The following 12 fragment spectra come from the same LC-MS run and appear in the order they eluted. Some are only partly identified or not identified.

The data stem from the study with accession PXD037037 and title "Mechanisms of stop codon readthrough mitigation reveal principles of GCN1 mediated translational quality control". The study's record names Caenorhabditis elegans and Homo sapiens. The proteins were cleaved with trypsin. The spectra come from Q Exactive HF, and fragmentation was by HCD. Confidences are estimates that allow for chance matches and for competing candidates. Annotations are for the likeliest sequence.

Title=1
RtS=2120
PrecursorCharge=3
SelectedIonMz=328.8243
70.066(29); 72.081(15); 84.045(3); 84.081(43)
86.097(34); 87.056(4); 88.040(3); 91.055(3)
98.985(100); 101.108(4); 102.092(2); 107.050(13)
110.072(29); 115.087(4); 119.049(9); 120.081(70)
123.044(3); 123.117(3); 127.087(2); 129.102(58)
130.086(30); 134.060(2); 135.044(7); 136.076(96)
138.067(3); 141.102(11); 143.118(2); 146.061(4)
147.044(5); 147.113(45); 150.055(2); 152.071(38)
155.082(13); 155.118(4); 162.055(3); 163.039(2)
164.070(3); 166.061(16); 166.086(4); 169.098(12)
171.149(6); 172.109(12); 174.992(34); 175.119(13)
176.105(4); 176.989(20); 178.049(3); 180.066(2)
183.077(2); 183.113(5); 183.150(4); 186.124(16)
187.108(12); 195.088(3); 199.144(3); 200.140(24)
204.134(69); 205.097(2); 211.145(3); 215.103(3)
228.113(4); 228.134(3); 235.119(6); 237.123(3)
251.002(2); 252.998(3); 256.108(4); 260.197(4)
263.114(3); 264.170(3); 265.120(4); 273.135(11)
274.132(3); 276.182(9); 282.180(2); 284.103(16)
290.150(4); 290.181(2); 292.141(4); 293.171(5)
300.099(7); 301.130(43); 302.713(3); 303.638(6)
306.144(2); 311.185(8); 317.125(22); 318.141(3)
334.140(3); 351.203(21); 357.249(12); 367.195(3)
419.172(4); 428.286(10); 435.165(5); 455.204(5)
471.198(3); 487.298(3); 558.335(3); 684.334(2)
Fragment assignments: y1 (147.113), y2 (204.134), y3 (351.203), y3++ (176.105), y6 (684.334), b2 (301.130), b4 (471.198), y1-H2O (129.102), y1-NH3 (130.086), y2-H2O (186.124), y2-NH3 (187.108), a2 (273.135), int. P[Oxidation]GY (334.140), Imm-P (70.066), Imm-K-NH3 (84.081), Imm-K (101.108), Imm-H (110.072), Imm-F (120.081), Imm-Y (136.076)
Candidates, best first:
1) YHP[Oxidation]GYFGK, 0.60

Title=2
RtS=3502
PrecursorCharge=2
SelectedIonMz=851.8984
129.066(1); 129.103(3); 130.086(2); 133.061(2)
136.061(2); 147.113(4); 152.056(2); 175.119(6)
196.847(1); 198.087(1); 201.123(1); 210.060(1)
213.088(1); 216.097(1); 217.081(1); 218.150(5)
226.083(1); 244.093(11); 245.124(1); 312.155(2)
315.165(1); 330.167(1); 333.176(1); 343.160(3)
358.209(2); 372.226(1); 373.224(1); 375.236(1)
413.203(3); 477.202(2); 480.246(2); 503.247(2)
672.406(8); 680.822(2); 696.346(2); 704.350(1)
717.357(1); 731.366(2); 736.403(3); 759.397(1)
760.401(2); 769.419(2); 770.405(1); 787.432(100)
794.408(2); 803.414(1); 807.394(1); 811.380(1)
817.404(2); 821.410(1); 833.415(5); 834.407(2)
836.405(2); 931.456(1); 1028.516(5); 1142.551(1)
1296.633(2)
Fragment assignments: y1 (147.113), y2 (218.150), y3 (333.176), y4 (480.246), y7 (794.408), y8 (931.456), y9 (1028.516), y10 (1142.551), y12++ (680.822), b2 (244.093), b3 (343.160), y1-H2O (129.103), y1-NH3 (130.086), y2-NH3 (201.123), y12-CH4SO (1296.633), b2-H2O (226.083), a2 (216.097), a3 (315.165)
Candidates, best first:
1) N[Deamidated]QVAM[Oxidation]NPHNTVFDAK, 0.80
2) NQ[Deamidated]VAM[Oxidation]NPHNTVFDAK, 0.15

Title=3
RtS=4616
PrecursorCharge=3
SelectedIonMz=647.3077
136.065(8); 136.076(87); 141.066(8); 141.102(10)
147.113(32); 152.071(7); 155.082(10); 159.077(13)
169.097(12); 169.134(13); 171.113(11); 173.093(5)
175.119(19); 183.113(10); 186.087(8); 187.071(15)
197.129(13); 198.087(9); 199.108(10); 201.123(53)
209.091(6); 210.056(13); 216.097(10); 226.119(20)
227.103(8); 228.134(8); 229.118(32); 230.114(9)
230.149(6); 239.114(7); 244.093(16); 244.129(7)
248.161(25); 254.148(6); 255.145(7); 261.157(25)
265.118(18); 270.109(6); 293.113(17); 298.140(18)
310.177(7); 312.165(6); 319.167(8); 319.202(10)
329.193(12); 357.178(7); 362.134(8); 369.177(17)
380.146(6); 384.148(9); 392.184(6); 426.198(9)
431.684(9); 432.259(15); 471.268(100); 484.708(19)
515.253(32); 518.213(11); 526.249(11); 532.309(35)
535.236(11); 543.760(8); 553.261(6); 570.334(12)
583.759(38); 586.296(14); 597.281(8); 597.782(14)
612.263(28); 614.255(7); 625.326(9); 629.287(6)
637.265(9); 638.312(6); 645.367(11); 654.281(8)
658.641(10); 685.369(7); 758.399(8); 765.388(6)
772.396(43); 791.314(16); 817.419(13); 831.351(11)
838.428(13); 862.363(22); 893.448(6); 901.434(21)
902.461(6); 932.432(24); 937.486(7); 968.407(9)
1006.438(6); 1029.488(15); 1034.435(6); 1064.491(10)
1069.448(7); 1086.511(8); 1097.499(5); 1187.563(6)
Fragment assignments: y1 (175.119), y3 (319.167), y4 (432.259), y6 (645.367), y8 (817.419), y9 (932.432), y10 (1029.488), y10++ (515.253), y11 (1086.511), y11++ (543.760), y12 (1187.563), b7 (654.281), b7-NH3 (637.265)
Candidates, best first:
1) NGPEAANVTGPN[Deamidated]GDNVIGSR, 0.90
Molecular formula: C78H126N26O32
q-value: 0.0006

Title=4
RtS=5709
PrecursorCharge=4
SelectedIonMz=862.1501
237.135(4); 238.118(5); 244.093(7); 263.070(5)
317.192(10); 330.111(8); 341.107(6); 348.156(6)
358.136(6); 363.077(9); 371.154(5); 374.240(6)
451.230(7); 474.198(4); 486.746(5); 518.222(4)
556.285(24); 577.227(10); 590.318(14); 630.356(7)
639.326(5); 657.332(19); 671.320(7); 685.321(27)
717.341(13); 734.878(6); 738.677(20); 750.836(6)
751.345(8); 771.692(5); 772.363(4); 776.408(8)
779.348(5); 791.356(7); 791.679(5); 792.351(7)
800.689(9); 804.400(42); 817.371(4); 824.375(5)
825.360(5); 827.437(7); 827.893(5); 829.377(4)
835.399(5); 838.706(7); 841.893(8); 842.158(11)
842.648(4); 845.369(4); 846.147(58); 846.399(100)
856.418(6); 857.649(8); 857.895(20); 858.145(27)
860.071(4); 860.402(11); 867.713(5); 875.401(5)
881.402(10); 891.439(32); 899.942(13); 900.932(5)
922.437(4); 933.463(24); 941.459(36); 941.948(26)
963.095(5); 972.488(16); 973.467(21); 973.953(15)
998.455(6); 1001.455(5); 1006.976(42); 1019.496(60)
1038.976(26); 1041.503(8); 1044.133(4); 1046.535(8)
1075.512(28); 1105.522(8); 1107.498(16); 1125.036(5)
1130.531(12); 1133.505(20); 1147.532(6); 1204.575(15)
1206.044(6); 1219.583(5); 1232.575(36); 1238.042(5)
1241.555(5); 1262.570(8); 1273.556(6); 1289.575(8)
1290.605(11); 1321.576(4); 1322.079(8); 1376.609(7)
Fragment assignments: -
Candidates, best first: unidentified

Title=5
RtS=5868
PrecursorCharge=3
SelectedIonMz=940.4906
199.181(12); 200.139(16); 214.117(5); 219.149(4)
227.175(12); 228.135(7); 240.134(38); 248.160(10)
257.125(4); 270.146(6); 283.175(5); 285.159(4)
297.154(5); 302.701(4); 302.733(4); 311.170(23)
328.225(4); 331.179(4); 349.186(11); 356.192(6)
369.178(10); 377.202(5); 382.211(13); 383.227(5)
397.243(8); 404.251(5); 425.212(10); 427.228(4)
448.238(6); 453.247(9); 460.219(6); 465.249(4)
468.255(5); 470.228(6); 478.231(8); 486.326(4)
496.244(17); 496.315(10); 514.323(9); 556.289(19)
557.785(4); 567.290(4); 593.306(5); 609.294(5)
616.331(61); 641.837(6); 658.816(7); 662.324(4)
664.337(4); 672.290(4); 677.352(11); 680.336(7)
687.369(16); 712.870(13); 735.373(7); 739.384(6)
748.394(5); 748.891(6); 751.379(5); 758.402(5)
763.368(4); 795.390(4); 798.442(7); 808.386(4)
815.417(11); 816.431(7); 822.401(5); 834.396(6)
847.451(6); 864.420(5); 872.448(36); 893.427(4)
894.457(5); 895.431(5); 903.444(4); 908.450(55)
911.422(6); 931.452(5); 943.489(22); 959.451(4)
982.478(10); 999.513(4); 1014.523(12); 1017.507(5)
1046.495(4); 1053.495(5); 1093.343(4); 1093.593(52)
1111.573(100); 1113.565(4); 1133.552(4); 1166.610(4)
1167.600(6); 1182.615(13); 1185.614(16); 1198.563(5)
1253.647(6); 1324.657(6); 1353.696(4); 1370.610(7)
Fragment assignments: y2 (248.160), y3 (377.202), y4 (448.238), y6 (616.331), y7 (687.369), y8 (758.402), y9 (815.417), y10 (872.448), y11 (943.489), y12 (1014.523), y13 (1111.573), y13++ (556.289), y14 (1182.615), y15 (1253.647), b2 (227.175), b3 (328.225), b5 (514.323), b12 (1017.507), b14 (1185.614), b16 (1353.696), b4-H2O (397.243), b5-H2O (496.315), b9-H2O (798.442), b12-H2O (999.513), b14-H2O (1167.600), a2 (199.181), a5 (486.326), int. AAA (214.117), int. APA (240.134), int. AAGG (257.125), int. PAAG (297.154), int. APAA (311.170), int. PAAE (369.178), int. PAAAA (382.211), int. PAAGGA (425.212), int. PAAAAA (453.247)
Candidates, best first:
1) LITSVSSGAGSGPAPAAAAAAPAAGGAAPAAETK, 0.99
Molecular formula: C120H199N35O43
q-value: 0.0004
Peptide ends: one end was not made by the enzyme

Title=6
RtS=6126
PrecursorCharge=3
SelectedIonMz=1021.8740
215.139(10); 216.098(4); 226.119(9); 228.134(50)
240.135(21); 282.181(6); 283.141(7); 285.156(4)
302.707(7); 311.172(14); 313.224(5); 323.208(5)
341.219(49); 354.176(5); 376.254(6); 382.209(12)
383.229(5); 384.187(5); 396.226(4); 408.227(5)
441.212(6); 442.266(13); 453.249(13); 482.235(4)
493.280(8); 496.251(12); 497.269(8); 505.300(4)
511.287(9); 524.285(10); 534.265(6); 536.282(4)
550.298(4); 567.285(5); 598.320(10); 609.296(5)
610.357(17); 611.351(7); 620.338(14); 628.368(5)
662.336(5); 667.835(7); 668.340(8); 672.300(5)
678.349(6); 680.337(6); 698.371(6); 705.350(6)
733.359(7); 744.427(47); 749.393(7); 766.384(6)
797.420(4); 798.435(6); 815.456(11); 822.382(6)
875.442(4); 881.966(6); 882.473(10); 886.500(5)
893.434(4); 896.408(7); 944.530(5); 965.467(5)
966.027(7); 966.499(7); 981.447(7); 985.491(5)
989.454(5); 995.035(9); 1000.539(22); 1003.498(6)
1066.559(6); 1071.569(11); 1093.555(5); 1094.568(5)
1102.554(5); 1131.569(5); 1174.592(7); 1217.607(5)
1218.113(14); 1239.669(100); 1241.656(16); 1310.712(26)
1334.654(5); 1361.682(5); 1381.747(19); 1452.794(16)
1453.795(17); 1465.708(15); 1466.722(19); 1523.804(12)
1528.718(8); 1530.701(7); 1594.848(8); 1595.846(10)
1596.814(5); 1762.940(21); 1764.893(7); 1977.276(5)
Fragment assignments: y3 (376.254), y4 (505.300), y7 (744.427), y8 (815.456), y8++ (408.227), y9 (886.500), y11 (1000.539), y12 (1071.569), y14 (1239.669), y14++ (620.338), y15 (1310.712), y16 (1381.747), y17 (1452.794), y18 (1523.804), y19 (1594.848), y21 (1762.940), y21++ (881.966), y23++ (966.027), y26++ (1066.559), y30++ (1217.607), b2 (228.134), b3 (341.219), b4 (442.266), b6 (628.368), b13 (1131.569), y8-NH3 (798.435), y27-NH3++ (1093.555), b3-H2O (323.208), b5-H2O (511.287), b6-H2O (610.357), b6-NH3 (611.351), b7-NH3 (698.371), a3 (313.224), int. IT (215.139), int. SGA (216.098), int. GPA (226.119), int. APA (240.135), int. AAAA (285.156), int. APAA (311.172), int. PAAGG (354.176), int. PAAAA (382.209), int. PAAAAA (453.249), int. PAAETK (598.320), y21++ 13C (882.473), y30++ 13C (1218.113), y17 13C (1453.795), y19 13C (1595.846)
Candidates, best first:
1) NLITSVSSGAGSGPAPAAAAAAPAAGGAAPAAETKK selected as M+2, 0.99
Molecular formula: C130H217N39O46
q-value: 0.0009

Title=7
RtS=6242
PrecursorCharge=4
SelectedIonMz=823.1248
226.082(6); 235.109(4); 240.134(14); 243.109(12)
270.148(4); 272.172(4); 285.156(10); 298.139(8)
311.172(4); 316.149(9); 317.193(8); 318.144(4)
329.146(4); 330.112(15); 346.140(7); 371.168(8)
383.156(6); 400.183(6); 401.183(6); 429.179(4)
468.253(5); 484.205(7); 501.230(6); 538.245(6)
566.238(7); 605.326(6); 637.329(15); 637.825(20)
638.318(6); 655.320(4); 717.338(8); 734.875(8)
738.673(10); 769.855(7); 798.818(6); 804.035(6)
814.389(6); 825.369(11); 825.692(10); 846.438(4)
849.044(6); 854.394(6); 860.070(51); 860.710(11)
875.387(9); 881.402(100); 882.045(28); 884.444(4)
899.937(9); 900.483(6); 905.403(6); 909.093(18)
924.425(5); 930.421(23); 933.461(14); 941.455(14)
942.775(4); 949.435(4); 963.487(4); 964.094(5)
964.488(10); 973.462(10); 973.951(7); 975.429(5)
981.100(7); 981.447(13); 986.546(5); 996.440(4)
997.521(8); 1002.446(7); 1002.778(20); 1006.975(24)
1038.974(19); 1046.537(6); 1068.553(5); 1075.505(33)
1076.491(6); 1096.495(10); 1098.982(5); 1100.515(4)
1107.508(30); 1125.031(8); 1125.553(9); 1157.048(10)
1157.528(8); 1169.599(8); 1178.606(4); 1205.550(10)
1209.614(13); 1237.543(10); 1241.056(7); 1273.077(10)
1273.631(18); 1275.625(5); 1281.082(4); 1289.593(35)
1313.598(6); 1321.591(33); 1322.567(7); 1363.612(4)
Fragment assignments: -
Candidates, best first: unassigned

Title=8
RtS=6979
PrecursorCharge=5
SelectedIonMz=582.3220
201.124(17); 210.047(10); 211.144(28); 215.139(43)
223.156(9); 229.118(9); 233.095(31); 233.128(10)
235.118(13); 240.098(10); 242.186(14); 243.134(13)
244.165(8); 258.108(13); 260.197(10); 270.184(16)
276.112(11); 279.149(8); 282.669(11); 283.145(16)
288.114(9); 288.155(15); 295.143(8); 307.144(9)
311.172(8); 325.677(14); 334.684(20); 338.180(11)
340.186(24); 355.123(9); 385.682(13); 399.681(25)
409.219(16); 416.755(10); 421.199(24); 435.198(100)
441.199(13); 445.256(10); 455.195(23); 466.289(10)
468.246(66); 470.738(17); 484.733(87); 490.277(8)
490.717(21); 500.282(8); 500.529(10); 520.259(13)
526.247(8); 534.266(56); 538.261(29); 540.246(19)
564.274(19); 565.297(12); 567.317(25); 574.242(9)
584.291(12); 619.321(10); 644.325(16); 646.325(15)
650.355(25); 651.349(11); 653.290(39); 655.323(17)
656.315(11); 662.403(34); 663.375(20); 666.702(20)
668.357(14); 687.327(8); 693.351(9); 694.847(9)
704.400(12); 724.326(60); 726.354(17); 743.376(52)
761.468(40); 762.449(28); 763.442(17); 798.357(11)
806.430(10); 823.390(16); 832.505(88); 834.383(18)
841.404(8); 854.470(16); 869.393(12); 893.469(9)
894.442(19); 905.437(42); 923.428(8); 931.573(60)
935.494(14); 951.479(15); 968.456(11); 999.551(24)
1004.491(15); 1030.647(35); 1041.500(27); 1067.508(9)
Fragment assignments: y5 (662.403), y6 (761.468), y7 (832.505), y7++ (416.755), y8 (931.573), y8++ (466.289), y9 (1030.647), y17++ (999.551), y17+++ (666.702), b2 (211.144), b3 (340.186), b4 (468.246), b5 (567.317), b6 (668.357), b6-H2O (650.355), b7-H2O (763.442), b8-NH3 (893.469), int. AVV (270.184), int. AVYR (490.277), int. PYERDH (798.357)
Candidates, best first:
1) PLEQVTLEPYERDHAVVVAVYRPVK, 0.90
Molecular formula: C133H211N35O38
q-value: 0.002

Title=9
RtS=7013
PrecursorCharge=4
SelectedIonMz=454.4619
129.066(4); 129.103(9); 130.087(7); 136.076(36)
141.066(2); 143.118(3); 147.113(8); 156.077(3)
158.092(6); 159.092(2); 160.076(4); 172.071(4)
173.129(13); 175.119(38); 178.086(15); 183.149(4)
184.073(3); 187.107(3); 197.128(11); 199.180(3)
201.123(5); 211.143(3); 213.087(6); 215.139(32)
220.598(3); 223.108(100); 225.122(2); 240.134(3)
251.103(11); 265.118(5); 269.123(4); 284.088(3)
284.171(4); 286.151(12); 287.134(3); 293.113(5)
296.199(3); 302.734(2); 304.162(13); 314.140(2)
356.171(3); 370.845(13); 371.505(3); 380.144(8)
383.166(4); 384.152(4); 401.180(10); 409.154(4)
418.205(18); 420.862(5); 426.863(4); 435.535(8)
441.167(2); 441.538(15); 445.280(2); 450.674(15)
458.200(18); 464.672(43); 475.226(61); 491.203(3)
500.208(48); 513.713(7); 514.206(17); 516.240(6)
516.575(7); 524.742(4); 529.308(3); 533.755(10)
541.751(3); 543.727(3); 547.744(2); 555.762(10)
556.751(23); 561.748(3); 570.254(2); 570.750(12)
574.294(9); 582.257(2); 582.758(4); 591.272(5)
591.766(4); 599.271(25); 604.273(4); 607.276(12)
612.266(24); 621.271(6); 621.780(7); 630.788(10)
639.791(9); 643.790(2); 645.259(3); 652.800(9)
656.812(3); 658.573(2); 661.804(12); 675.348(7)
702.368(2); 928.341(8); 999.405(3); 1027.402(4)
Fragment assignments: y1 (175.119), y2 (304.162), y3 (418.205), y4 (475.226), y5 (574.294), y6 (675.348), y12++ (661.804), b2 (251.103), b3 (380.144), b8 (928.341), b9 (1027.402), y1-NH3 (158.092), y2-H2O (286.151), y2-NH3 (287.134), y3-NH3 (401.180), y4-NH3 (458.200), y11-H2O++ (604.273), y12-H2O++ (652.800), a2 (223.108), a9 (999.405), Imm-Y (136.076)
Candidates, best first:
1) SYELPDGQVITVGNER with a calcium ion in place of two protons (+37.947 Da); the site is not settled, 0.90

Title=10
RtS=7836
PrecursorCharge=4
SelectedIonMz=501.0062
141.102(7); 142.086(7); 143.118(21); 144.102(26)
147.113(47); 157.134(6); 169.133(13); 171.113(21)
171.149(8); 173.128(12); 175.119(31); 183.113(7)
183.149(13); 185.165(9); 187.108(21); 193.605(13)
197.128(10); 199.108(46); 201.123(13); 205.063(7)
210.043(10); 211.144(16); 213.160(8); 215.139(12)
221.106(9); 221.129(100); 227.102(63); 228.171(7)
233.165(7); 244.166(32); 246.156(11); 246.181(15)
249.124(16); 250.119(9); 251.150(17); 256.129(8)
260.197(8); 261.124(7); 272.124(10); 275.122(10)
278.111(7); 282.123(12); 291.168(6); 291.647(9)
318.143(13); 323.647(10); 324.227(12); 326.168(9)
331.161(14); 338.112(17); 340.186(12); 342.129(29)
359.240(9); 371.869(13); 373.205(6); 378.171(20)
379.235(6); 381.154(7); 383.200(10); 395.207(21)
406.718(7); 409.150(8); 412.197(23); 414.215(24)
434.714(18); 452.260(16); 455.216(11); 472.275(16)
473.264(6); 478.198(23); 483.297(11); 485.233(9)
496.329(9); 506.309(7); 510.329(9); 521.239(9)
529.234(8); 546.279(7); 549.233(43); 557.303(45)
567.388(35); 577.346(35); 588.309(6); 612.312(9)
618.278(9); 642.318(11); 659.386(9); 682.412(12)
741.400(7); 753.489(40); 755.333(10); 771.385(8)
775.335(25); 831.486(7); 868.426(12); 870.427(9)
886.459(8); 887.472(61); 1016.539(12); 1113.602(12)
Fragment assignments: y1 (147.113), y2 (246.181), y4 (496.329), y5 (659.386), y8 (1016.539), y9 (1113.602), y9++ (557.303), y9+++ (371.869), b3 (331.161), b4 (478.198), b5 (549.233), b5++ (275.122), b6++ (323.647), b7 (775.335), y2-H2O (228.171), b2-H2O (256.129), b5-CH4SO (485.233), a5 (521.239)
Candidates, best first:
1) SK[Carboxymethyl]GM[Oxidation]APELPEDLYHLVK, 0.70

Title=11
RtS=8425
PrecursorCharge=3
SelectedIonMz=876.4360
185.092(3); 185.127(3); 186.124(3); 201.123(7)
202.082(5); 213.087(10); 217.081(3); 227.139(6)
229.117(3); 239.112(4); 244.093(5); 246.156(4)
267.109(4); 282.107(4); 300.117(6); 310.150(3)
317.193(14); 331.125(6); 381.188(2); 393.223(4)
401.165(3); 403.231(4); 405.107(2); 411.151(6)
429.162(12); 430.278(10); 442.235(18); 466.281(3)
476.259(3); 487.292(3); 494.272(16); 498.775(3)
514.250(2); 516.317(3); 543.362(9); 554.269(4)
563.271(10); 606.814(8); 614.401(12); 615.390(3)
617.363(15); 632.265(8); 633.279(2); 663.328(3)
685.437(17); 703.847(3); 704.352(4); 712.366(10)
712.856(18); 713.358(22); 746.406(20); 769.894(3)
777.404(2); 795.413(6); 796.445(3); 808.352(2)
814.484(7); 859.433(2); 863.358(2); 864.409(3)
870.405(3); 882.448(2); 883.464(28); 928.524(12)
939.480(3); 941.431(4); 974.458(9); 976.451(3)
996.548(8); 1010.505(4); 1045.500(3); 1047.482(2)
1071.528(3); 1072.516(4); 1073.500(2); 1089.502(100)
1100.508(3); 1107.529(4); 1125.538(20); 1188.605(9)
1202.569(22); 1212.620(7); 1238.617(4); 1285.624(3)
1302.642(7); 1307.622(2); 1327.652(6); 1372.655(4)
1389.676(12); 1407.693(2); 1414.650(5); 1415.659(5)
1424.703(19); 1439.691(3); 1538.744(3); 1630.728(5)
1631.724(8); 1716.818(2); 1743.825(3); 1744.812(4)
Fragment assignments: y2 (246.156), y3 (317.193), y4 (430.278), y5 (543.362), y6 (614.401), y7 (685.437), y8 (814.484), y11 (1188.605), y12 (1302.642), y13 (1389.676), b2 (185.127), b4 (393.223), b5 (494.272), b8 (795.413), b9 (882.448), b11 (1010.505), b12 (1125.538), b12++ (563.271), b13 (1238.617), b14++ (663.328), b15 (1439.691), b16 (1538.744), y10-H2O (1071.528), y10-NH3 (1072.516), y12-NH3 (1285.624), y13-NH3 (1372.655), b5-H2O (476.259), b8-H2O (777.404), b12-H2O (1107.529), b12-H2O++ (554.269), a5 (466.281), int. GAD (244.093), int. AHT (310.150), int. SGAD (331.125), int. AAHT (381.188), int. C[Carbamidomethyl]N[Deamidated]E (405.107)
Candidates, best first:
1) LAAHTPGFSGADISNVC[Carbamidomethyl]N[Deamidated]EAALIAAR, 0.95
Molecular formula: C112H179N33O38S
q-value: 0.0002

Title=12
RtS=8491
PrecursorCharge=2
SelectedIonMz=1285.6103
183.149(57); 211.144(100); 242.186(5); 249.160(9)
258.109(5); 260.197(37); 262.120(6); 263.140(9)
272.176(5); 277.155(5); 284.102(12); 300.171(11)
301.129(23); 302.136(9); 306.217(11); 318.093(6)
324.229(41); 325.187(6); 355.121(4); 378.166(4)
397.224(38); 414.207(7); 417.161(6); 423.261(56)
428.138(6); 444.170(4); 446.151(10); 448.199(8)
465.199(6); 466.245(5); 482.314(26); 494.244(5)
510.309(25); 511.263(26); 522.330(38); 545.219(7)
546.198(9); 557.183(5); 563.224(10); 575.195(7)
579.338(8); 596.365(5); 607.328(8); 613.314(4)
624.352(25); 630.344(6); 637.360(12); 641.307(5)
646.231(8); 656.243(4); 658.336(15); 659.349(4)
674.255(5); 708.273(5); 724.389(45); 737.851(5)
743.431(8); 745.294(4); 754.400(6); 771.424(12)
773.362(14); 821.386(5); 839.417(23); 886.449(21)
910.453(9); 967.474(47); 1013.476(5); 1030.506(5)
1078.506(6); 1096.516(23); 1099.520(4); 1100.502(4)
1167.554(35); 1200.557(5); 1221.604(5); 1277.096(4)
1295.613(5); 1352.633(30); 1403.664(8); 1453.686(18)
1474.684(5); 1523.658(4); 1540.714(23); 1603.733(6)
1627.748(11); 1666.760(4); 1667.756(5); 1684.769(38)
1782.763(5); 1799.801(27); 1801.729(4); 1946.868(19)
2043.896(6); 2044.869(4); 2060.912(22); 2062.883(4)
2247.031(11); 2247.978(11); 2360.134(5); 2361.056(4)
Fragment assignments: y2 (260.197), y3 (423.261), y4 (522.330), y5 (637.360), y6 (724.389), y7 (839.417), y8 (910.453), y9 (967.474), y10 (1096.516), y11 (1167.554), y12 (1295.613), y13 (1352.633), y14 (1453.686), y15 (1540.714), y16 (1627.748), y17 (1684.769), y18 (1799.801), y19 (1946.868), y20 (2060.912), b2 (211.144), b3 (324.229), b4 (510.309), b5 (624.352), b6 (771.424), b7 (886.449), b9 (1030.506), b13 (1403.664), b15 (1603.733), y2-H2O (242.186), y10-H2O (1078.506), y17-H2O (1666.760), y17-NH3 (1667.756), y18-NH3 (1782.763), y20-NH3 (2043.896), b3-H2O (306.217), b5-NH3 (607.328), b6-NH3 (754.400), b9-NH3 (1013.476), b10-H2O (1099.520), b10-NH3 (1100.502), a2 (183.149), a4 (482.314), p-NH3++ (1277.096), int. YL-CO (249.160), int. AEG (258.109), int. NF (262.120), int. VY (263.140), int. IW-CO (272.176), int. YL (277.155), int. IW (300.171), int. WN (301.129), int. SDV (302.136), int. DSD (318.093), int. DVY (378.166), int. PIW (397.224), int. DSDV (417.161), int. WNF (448.199), int. SDVY (465.199), int. WNFD (563.224), int. PIWNF (658.336), int. PIWNFD (773.362)
Candidates, best first:
1) LPIWNFDGSSTGQAEGADSDVYLK, 0.99
Molecular formula: C114H168N28O40
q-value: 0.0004